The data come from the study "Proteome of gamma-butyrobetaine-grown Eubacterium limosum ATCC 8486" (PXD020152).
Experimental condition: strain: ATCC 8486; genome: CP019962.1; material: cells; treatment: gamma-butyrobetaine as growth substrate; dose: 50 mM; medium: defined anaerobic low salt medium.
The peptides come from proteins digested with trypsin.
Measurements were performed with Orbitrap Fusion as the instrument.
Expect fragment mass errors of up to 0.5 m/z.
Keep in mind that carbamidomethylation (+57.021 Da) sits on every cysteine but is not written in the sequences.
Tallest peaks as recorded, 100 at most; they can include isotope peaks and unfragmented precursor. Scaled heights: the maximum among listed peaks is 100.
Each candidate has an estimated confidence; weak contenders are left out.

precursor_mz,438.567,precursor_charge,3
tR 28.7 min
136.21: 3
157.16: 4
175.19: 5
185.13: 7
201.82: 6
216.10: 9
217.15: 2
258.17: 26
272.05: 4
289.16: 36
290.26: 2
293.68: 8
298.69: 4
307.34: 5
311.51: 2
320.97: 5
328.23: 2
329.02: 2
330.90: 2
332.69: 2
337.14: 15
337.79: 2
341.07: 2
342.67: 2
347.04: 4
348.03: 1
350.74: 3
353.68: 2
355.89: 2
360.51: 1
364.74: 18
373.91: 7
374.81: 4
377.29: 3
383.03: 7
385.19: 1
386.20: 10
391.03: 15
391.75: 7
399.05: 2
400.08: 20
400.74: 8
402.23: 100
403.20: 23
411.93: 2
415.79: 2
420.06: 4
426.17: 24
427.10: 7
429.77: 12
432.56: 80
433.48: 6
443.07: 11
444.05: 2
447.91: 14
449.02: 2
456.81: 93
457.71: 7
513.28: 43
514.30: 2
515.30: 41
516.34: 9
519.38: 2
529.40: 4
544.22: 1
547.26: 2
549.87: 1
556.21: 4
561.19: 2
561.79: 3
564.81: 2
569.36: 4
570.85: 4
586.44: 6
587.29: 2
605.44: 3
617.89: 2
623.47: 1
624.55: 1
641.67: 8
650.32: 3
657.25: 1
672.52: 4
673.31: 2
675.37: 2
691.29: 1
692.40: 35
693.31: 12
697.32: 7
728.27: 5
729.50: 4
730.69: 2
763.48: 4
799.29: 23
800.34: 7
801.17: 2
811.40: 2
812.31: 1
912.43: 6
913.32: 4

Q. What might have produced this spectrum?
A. SKDFYSAILNR
Chance of being right: 99%

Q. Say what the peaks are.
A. 175.19 [y1 +R] | 289.16 [y2 +N] | 402.23 [y3 +L] | 515.30 [y4 +I] | 258.17 [y4 2+] | 586.44 [y5 +A] | 293.68 [y5 2+] | 337.14 [y6 2+ +S] | 216.10 [b2 +SK] | 728.27 [b6] | 364.74 [b6 2+] | 799.29 [b7 +A] | 400.08 [b7 2+] | 912.43 [b8 +I] | 456.81 [b8 2+] | 513.28 [b9 2+ +L] | 447.91 [b8-H2O 2+] | 432.56 [precursor-H2O 3+] | 403.20 [y3 13C] | 516.34 [y4 13C] | 587.29 [y5 13C] | 800.34 [b7 13C] | 913.32 [b8 13C]

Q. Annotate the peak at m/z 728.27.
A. Peak at m/z 728.27, assigned b6: the first 6 residues (SKDFYS), charge 1+.

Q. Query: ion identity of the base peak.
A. That's y3 at m/z 402.23, in other words the last 3 residues (LNR), charge 1+.